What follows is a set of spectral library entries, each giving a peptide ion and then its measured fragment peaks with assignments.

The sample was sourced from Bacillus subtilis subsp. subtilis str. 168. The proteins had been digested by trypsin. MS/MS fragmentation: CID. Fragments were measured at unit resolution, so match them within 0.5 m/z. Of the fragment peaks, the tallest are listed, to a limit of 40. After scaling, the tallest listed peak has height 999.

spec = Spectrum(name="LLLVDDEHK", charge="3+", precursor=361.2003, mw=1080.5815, peaks=[(185.2,21),(198.1,15),(199.1,175,"a2+"),(207.2,13),(213.2,20),(227.1,130,"b2+"),(264.6,34,"y4++"),(302.1,12),(322.1,10),(338.3,17),(340.5,19),(343.1,37),(344.1,18),(351.9,49),(371.7,35,"y6++"),(402.3,11),(419.2,12),(428.2,999,"y7++"),(453.8,22),(462.9,17),(484.8,187,"y8++"),(521.3,22),(536.5,11),(643.3,49,"y5+")])
ID confidence: 0.99